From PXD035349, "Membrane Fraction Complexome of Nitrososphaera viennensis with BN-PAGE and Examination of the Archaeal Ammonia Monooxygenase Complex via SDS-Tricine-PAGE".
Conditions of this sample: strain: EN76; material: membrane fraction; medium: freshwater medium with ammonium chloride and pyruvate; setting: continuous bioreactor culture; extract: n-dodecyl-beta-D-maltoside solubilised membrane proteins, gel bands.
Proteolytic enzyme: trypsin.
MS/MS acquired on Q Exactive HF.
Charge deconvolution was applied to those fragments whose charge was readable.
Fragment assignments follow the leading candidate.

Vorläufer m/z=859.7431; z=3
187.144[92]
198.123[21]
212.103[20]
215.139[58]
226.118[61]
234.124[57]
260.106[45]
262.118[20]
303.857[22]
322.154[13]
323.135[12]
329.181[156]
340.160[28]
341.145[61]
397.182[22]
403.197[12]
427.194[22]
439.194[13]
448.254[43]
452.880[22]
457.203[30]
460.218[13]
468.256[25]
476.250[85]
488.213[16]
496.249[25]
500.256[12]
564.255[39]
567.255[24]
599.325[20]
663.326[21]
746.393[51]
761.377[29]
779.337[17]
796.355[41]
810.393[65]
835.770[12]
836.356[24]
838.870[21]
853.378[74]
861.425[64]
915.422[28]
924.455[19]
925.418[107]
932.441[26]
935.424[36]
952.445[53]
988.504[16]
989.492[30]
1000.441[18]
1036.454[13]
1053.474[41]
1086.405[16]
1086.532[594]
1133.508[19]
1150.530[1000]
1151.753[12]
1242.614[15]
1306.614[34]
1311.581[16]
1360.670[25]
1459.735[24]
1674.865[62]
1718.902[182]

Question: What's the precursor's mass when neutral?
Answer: Evaluating 3 × (m/z − 1.00728) gives 2576.207 Da.

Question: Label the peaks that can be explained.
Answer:
* 322.154 = y2+
* 564.255 = y4+
* 663.326 = y5+
* 810.393 = y6+
* 925.418 = y7+
* 1053.474 = y8+
* 1150.530 = y9+
* 1306.614 = y11+
* 215.139 = b2+
* 329.181 = b3+
* 476.250 = b4+
* 932.441 = b9+
* 500.256 = y4-CH4SO+
* 599.325 = y5-CH4SO+
* 746.393 = y6-CH4SO+
* 397.182 = y6-NH3++
* 861.425 = y7-CH4SO+
* 1036.454 = y8-NH3+
* 1086.532 = y9-CH4SO+
* 1133.508 = y9-NH3+
* 567.255 = y9-NH3++
* 1242.614 = y11-CH4SO+
* 915.422 = b9-NH3+
* 187.144 = a2+
* 448.254 = a4+
* 198.123 = PQ-CO internal
* 212.103 = NP internal
* 226.118 = PQ internal
* 234.124 = NF-CO internal
* 262.118 = NF internal
* 340.160 = PNQ internal
* 341.145 = PQD internal
* 403.197 = FPAS internal
* 457.203 = PASSN internal
* 488.213 = PQDF internal
* 496.249 = PNQGV internal

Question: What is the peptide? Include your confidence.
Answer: TLNFPASSNPNQGVPQDFVNQM(ox)R (prob. 99%)